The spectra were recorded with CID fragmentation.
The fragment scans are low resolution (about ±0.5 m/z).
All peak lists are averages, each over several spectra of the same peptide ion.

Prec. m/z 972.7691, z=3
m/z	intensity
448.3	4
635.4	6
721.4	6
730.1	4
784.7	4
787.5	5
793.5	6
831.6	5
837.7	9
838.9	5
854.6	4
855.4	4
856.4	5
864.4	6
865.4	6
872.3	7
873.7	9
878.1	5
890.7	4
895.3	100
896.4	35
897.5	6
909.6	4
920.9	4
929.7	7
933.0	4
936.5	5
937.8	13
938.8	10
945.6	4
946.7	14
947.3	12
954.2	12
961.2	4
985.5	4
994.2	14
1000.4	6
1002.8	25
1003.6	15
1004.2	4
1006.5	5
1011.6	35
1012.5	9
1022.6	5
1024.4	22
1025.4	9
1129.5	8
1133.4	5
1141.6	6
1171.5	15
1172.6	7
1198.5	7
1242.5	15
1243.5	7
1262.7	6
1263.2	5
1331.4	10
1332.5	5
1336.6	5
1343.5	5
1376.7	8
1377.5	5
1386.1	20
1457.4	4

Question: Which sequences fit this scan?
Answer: {"AFHESNSVQEITNQC(+57.02)FEPYNQM(+15.99)VK": "firm"}

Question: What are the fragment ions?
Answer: 448.3: y7^2+; 635.4: y5; 787.5: y12^2+; 793.5: b14^2+; 837.7: y13^2+; 872.3: b8; 873.7: b15^2+; 895.3: y7; 896.4: y7 isotope; 937.8: b16-H2O^2+; 946.7: b16^2+; 1000.4: b9; 1002.8: b17-H2O^2+ or b17-NH3^2+; 1006.5: y8-H2O; 1011.6: b17^2+; 1024.4: y8; 1025.4: y8 isotope; 1129.5: b10; 1141.6: b19^2+; 1171.5: y9; 1172.6: y9 isotope; 1198.5: b20^2+; 1242.5: b11; 1243.5: b11 isotope; 1262.7: b21^2+; 1331.4: y10; 1332.5: y10 isotope; 1343.5: b12

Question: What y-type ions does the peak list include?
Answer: y5, y7, y8, y9, y10, y12 and y13.

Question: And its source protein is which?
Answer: Tubulin alpha-1 chain (nda2, P04688), residues 285 to 308 (shared; other genes: 1).

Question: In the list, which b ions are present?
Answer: b8, b9, b10, b11, b12, b14, b15, b16, b17, b19, b20 and b21.

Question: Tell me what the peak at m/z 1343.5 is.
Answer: At m/z 1343.5 the ion is b12, which denotes the first 12 residues (AFHESNSVQEIT), charge 1+.